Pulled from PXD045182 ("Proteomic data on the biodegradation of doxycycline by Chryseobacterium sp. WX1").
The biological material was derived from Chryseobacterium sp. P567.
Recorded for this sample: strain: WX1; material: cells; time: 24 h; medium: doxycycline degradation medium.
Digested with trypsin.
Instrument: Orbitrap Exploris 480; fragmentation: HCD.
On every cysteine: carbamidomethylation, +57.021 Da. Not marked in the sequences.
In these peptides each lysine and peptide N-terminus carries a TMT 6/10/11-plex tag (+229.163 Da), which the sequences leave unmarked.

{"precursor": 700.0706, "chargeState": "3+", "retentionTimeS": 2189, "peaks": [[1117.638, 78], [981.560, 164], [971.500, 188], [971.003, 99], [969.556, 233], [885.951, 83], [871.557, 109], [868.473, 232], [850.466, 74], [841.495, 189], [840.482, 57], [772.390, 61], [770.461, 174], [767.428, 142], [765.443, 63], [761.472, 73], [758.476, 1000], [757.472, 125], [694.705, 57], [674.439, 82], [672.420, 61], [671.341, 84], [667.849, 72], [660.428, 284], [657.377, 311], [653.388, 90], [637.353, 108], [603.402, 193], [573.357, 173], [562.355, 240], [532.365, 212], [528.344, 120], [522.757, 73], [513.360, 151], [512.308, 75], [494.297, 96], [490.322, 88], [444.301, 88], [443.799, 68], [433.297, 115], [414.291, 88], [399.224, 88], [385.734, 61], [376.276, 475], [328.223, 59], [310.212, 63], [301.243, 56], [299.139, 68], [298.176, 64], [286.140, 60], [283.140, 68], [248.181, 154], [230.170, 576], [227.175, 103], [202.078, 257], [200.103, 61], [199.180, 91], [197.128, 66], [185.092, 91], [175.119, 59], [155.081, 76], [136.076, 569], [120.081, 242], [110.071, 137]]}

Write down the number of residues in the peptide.
Length: 16 residues.

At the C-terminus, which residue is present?
The residue is lysine (K).

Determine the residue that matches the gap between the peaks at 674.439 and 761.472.
Spacing 87.033 -> serine (S), residue mass 87.032.

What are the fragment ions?
230.170 = whole tag | 136.076 = Y immonium | 376.276 = y1+ | 120.081 = F immonium | 868.473 = b5+ | 532.365 = y3+ | 603.402 = y4+ | 981.560 = b6+ | 767.428 = b4+ | 653.388 = b3+ | 490.322 = b2+ | 674.439 = y5+ | 1117.638 = y10+ | 850.466 = b5-H2O+ | 761.472 = y6+ | 200.103 = AAG internal | 840.482 = a5+

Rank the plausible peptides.
FIYNTLPGTTSAAGVK
ID confidence: very high

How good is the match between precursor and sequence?
Theory gives m/z 700.0698; the error is then +1.1 ppm.

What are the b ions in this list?
b2, b3, b4, b5 and b6.

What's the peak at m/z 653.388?
It is b3+ at m/z 653.388: the first 3 residues (FIY), charge 1+.